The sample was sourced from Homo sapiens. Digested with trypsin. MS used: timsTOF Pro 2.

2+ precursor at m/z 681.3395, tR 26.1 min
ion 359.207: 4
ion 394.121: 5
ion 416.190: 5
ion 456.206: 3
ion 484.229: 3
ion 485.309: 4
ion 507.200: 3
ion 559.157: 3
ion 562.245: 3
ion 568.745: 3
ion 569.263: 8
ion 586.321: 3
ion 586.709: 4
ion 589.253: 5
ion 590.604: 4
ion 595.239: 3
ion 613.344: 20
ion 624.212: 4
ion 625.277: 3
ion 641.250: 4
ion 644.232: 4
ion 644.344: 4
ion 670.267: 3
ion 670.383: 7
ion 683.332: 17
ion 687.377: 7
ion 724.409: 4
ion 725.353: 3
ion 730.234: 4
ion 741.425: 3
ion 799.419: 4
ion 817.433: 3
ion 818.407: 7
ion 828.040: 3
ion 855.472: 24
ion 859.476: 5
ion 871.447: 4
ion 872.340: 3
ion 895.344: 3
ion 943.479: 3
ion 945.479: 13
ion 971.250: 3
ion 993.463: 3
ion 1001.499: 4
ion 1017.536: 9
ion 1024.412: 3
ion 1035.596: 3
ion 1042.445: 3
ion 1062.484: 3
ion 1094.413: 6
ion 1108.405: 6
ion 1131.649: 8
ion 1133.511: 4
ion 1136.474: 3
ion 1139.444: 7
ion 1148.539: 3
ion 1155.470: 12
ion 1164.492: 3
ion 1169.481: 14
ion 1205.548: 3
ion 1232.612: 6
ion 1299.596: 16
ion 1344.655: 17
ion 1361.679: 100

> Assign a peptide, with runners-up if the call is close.
- DDYLGGKPVQNR, probability 0.98

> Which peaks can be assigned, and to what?
b3 394.121 | b4 507.200 | y5 613.344 | y6-NH3 724.409 | y6 741.425 | y8 855.472 | b9 945.479 | y10 1131.649

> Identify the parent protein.
Scinderin (SCIN, Q9Y6U3), residues 86 to 97.